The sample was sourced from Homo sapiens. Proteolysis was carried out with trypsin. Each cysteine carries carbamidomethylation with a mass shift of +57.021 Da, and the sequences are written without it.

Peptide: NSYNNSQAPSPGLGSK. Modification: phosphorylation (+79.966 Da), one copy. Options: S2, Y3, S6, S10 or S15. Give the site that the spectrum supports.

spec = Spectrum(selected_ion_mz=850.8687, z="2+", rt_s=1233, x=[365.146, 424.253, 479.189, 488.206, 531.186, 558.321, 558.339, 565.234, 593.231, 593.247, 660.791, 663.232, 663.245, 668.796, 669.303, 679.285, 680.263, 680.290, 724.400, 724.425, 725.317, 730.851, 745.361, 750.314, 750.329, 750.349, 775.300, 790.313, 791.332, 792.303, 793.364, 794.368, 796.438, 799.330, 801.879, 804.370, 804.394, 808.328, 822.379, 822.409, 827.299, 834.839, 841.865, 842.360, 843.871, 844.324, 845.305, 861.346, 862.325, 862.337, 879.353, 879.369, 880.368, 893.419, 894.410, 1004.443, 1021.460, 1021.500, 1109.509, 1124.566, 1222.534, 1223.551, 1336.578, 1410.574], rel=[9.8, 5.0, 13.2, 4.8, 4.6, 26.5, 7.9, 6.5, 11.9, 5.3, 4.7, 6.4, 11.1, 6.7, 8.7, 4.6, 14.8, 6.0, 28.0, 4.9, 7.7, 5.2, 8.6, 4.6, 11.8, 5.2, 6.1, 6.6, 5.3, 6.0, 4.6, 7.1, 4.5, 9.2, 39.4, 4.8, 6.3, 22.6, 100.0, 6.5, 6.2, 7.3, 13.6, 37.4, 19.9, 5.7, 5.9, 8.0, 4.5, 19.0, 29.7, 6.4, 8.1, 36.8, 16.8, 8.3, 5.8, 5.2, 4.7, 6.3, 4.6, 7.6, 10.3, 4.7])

Compatible with y8+ at 822.379, b8+ at 879.353 and y9+ at 893.419: S10. Not compatible: S6. Looking at y6+ at 558.321 and b13+ at 1410.574, the match is with S10, not with S15. Take y8+ at 822.379, b8+ at 879.353 and y9+ at 893.419: this evidence fits S10 and not Y3. The answer is S10, corresponding to NSYNNSQAPS(ph)PGLGSK.

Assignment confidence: very likely
Fragment ions:
mz,ion
822.379,y8+
801.879,prec-H3PO4++
842.360,prec-NH3++
893.419,y9+
879.353,b8+
724.400,y8-H3PO4+
558.321,y6+
808.328,b7+
862.337,b8-NH3+
680.263,b6+
841.865,prec-H2O++
479.189,b4+
593.231,b5+
750.329,y14++
1336.578,y13+
365.146,b3+
669.303,y13++ 13C
1004.443,y10-NH3+
861.346,b8-H2O+
725.317,y7+
668.796,y13++
790.313,b7-H2O+
565.234,a5+
663.232,b6-NH3+
1124.566,y12-H3PO4+
1021.460,y10+
804.370,y8-H2O+
1410.574,b13+
1222.534,y12+